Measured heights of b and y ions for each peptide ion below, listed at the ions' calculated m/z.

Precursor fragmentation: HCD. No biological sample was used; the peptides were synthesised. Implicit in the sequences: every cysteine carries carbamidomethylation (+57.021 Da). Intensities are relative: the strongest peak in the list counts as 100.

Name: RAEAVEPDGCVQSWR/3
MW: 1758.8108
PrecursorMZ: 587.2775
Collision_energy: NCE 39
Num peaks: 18
175.119 36 y1
357.188 24 b3
361.198 13 y2
428.225 59 b4
448.230 35 y3
527.294 70 b5
552.748 4 y9²⁺
576.289 58 y4
656.336 100 b6
675.357 41 y5
753.389 2 b7
835.388 12 y6
868.416 16 b8
892.409 50 y7
925.437 9 b9
1007.436 34 y8
1085.468 5 b10
1104.489 22 y9

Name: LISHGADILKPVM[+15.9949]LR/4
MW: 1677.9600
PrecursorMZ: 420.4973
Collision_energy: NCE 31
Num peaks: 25
175.119 8 y1
226.137 1 b4²⁺
227.175 5 b2
288.203 3 y2
316.183 31 y5²⁺
380.231 11 y6²⁺
435.238 7 y3
436.773 2 y7²⁺
451.266 1 b4
455.927 17 y12³⁺
484.938 21 y13³⁺
493.315 4 y8²⁺
522.633 7 y14³⁺
534.307 9 y4
550.828 2 y9²⁺
579.325 4 b6
586.347 2 y10²⁺
614.858 24 y11²⁺
631.360 100 y5
683.387 8 y12²⁺
694.352 36 b7
726.903 6 y13²⁺
759.455 13 y6
807.436 10 b8
872.539 4 y7

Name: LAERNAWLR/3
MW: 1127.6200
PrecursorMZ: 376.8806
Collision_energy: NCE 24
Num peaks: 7
175.119 3 y1
185.128 3 b2
288.203 3 y2
408.235 4 y6²⁺
472.757 36 y7²⁺
474.282 4 y3
508.275 100 y8²⁺

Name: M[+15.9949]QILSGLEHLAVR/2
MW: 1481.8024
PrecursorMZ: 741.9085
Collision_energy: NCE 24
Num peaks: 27
175.119 15 y1
274.187 8 y2
276.101 57 b2
345.224 18 y3
389.185 100 b3
458.309 10 y4
491.277 2 y9²⁺
502.269 30 b4
547.819 5 y10²⁺
589.301 11 b5
595.367 19 y5
604.362 14 y11²⁺
646.323 3 b6
668.391 2 y12²⁺
724.410 37 y6
759.407 6 b7
837.494 9 y7
888.450 5 b8
894.516 43 y8
981.548 95 y9
1025.508 8 b9
1094.632 91 y10
1138.593 10 b10
1207.716 36 y11
1209.630 5 b11
1308.698 6 b12
1335.774 2 y12

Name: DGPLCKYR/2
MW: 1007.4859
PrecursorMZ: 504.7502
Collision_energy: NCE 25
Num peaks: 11
175.119 3 y1
270.108 4 b3
338.182 3 y2
383.193 1 b4
418.726 24 y6²⁺
447.237 100 y7²⁺
466.277 4 y3
543.223 1 b5
626.308 11 y4
739.392 3 y5
836.445 2 y6

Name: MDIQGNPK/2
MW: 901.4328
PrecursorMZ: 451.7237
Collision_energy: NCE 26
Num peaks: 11
147.113 11 y1
244.166 21 y2
247.075 72 b2
328.690 35 y6²⁺
358.208 2 y3
360.159 15 b3
415.230 61 y4
488.217 5 b4
543.289 70 y5
656.373 77 y6
771.400 100 y7

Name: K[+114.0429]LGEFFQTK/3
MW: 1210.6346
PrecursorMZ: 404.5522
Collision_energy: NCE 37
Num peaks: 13
147.113 50 y1
248.160 100 y2
262.147 8 y4²⁺
335.682 5 y5²⁺
356.229 37 b2
376.219 39 y3
413.251 48 b3
523.287 100 y4
542.293 16 b4
670.356 39 y5
689.362 5 b5
799.398 5 y6
856.420 11 y7

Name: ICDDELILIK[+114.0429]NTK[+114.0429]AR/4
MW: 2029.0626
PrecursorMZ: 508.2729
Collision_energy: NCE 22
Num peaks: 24
175.119 1 y1
246.156 4 y2
274.122 2 b2
295.174 1 y4²⁺
352.196 1 y5²⁺
353.540 2 y7³⁺
389.149 1 b3
391.235 11 y8³⁺
428.930 11 y9³⁺
466.624 1 y10³⁺
473.265 20 y6²⁺
488.294 3 y3
504.176 3 b4
529.807 51 y7²⁺
586.349 100 y8²⁺
589.342 2 y4
633.218 29 b5
639.667 6 y14³⁺
642.891 33 y9²⁺
703.385 5 y5
746.303 42 b6
859.387 13 b7
945.522 3 y6
972.471 2 b8

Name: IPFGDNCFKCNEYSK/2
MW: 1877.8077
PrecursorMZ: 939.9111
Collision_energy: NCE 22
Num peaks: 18
211.144 12 b2
234.145 14 y2
397.208 18 y3
530.261 20 b5
640.294 4 y5
761.308 12 y12²⁺
800.324 18 y6
823.342 6 b13²⁺
834.843 24 y13²⁺
866.858 13 b14²⁺
883.369 100 y14²⁺
928.419 11 y7
1075.488 6 y8
1079.498 7 b9
1349.561 15 y10
1482.614 5 b12
1521.610 6 y12
1668.678 8 y13

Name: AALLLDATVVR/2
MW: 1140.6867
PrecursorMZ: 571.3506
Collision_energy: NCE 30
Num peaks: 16
143.081 9 b2
175.119 5 y1
256.166 67 b3
274.187 4 y2
369.250 27 b4
373.256 4 y3
387.229 1 y7²⁺
443.771 2 y8²⁺
474.303 8 y4
482.334 4 b5
500.314 2 y9²⁺
545.341 24 y5
660.367 72 y6
773.452 100 y7
886.536 40 y8
999.620 7 y9